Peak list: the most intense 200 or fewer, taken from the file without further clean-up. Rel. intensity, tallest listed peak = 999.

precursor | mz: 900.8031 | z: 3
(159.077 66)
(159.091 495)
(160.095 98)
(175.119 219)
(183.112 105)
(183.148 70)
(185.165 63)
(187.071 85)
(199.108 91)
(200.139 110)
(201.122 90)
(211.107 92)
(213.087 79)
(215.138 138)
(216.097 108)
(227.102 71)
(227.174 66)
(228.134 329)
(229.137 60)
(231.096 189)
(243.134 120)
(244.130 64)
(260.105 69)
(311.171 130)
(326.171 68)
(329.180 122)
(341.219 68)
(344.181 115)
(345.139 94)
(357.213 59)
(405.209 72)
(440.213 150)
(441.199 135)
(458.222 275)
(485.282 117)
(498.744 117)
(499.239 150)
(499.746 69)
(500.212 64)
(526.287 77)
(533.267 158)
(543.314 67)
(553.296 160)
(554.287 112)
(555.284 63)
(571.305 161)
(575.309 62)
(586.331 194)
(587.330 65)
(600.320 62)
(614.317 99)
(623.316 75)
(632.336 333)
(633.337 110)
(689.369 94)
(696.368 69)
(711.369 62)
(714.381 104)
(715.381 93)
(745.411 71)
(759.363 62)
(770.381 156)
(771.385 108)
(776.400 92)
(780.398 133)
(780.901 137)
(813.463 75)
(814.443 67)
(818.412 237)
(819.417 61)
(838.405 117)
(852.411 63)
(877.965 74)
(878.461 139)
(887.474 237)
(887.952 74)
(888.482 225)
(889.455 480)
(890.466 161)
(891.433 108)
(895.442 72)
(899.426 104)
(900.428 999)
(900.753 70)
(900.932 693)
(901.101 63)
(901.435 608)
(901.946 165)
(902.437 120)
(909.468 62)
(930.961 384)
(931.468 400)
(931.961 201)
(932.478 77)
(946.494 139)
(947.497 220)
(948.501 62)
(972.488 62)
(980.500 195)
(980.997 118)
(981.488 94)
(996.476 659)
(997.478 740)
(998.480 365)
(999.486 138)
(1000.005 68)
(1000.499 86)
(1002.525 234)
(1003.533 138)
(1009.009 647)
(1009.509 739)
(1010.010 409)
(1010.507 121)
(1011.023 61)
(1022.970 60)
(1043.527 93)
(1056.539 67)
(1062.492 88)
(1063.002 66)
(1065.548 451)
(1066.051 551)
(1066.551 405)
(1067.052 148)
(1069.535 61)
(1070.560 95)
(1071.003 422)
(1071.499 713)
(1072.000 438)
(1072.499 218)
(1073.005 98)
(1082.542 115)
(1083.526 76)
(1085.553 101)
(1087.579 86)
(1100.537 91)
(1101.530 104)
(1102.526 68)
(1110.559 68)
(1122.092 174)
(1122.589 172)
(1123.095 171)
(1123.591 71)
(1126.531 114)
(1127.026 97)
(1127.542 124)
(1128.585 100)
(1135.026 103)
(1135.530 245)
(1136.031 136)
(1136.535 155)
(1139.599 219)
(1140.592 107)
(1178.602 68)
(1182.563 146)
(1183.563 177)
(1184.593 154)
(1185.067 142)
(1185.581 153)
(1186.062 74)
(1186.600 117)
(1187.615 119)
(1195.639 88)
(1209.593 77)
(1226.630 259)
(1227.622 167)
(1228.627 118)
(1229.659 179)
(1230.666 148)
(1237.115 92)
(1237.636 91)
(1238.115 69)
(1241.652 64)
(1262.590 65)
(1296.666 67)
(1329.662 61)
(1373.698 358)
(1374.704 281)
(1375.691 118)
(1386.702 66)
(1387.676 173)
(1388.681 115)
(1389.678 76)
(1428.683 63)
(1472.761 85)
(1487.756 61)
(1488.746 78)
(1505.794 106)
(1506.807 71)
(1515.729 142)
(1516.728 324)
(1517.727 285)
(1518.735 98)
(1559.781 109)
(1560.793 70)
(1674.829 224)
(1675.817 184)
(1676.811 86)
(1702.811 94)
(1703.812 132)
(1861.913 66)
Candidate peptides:
1. LNTEILGVSVDSVFSHLAWVQTER (99%)
Formula: C121H190N32O38
Error: -1.6 ppm
Intensity explained: 42%
Measured neutral mass: 2699.387 Da
Order not fixed by the main ion series: L1-N2, S9-V10, T22-E23
Fragment annotation:
159.091	imm W
160.095	imm W M+1
175.119	y1
200.139	a2
211.107	b2-NH3
213.087	TE-H2O internal
215.138	EI-CO internal
216.097	NT internal
227.174	IL internal
228.134	b2
229.137	b2 M+1
231.096	TE internal
243.134	EI internal
244.130	GVS internal
311.171	b3-H2O
326.171	TEI-H2O internal
329.180	b3
344.181	TEI internal
345.139	NTE internal
357.213	LGVS internal
405.209	y3
440.213	b4-H2O
441.199	b4-NH3
458.222	b4
533.267	y4
543.314	a5
553.296	b5-H2O
554.287	b5-NH3
571.305	b5
614.317	y5-H2O
632.336	y5
633.337	y5 M+1
780.398	y13(2+)
780.901	y13(2+) M+1
818.412	y6
819.417	y6 M+1
889.455	y7
890.466	y7 M+1
930.961	y16(2+)
931.468	y16(2+) M+1
980.500	y17(2+)
980.997	y17(2+) M+1
1000.005	y18-H2O(2+)
1000.499	y18-H2O(2+) M+1
1002.525	y8
1003.533	y8 M+1
1009.009	y18(2+)
1009.509	y18(2+) M+1
1010.010	y18(2+) M+2
1010.507	y18(2+) M+3
1056.539	y19-H2O(2+)
1065.548	y19(2+)
1066.051	y19(2+) M+1
1066.551	y19(2+) M+2
1067.052	y19(2+) M+3
1122.092	y20(2+)
1122.589	y20(2+) M+1
1123.095	y20(2+) M+2
1123.591	y20(2+) M+3
1139.599	y9
1186.600	y21(2+)
1209.593	y10-NH3
1226.630	y10
1237.115	y22(2+)
1373.698	y11
1374.704	y11 M+1
1472.761	y12
1559.781	y13
1560.793	y13 M+1
1674.829	y14

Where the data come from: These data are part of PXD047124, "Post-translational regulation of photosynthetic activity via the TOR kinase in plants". Sample from Nicotiana benthamiana. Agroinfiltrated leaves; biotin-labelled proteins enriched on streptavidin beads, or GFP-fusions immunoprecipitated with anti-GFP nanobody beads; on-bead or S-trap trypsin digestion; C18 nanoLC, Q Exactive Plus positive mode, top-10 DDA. Experimental condition: material: leaf; treatment: vehicle (DMSO). For digestion, trypsin was used. How were the ions fragmented? By HCD.